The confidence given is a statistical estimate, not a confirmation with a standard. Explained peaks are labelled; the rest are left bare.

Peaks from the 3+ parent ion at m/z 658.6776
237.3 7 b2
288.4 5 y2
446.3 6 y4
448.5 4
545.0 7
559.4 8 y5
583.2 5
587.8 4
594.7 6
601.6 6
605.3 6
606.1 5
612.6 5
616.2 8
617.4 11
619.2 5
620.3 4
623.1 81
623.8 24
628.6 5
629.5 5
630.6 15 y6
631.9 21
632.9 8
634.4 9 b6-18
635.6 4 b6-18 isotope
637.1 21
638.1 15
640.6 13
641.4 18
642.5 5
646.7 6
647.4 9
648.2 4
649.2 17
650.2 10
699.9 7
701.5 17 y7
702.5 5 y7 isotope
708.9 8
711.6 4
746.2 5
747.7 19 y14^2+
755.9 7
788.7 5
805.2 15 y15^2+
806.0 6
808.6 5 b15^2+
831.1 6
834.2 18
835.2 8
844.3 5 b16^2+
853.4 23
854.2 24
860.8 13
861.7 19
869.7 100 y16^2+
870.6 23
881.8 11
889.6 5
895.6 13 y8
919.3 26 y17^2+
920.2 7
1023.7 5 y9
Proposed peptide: HVEDGNVTVQH(+57.02)AALSALR [90%]
Formula: C83H136N28O28; Calculated mass: 1973.0079 Da; Precursor mass error: +1.6 ppm; Bonds covered: 12 of 17; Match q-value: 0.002; Residues whose order the peaks leave open: G5-V9, L17-R18

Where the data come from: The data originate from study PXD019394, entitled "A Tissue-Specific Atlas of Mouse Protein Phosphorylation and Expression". Species of origin: Mus musculus. The sample: run type: fraction series; material: brain; extract: whole proteome, in-gel tryptic digest; fraction: 7. The digestion used trypsin. Which instrument and fragmentation? LTQ Orbitrap and CID. Low-resolution MS/MS; allow 0.5 m/z on fragment masses.